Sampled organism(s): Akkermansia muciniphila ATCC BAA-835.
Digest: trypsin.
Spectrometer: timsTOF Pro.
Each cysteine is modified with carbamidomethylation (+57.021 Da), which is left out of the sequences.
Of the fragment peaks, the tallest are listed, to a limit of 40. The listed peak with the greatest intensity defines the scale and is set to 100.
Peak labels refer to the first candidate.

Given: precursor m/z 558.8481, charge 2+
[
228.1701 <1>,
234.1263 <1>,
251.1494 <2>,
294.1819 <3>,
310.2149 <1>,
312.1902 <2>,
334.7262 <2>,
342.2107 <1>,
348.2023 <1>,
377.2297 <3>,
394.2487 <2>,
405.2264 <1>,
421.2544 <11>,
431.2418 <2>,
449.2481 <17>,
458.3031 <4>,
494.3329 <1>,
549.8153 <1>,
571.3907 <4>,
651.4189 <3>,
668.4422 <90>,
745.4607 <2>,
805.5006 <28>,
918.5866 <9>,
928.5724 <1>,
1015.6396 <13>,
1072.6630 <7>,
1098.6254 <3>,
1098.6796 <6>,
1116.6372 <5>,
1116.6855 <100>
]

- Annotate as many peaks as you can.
  y4 at 458.3031, y5 +I at 571.3907, y6 +P at 668.4422, y6²⁺ at 334.7262, y7 +H at 805.5006, y8 +L at 918.5866, y9 +P at 1015.6396, b3 +TPL at 312.1902, b4 +H at 449.2481, y3-NH3 at 342.2107, y6-NH3 at 651.4189, b3-H2O at 294.1819, b4-H2O at 431.2418, a4 at 421.2544, parent at 1116.6855, int(LH) at 251.1494, int(PLH) at 348.2023, int(PIVLA) at 494.3329

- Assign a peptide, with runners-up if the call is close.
  TPLHPIVLAR (0.99)

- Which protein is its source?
  Peptidase M20 (Amuc_1759, B2UMM1), residues 68 to 77.

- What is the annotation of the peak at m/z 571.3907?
  The signal at m/z 571.3907 corresponds to y5, namely the last 5 residues (IVLAR), charge 1+.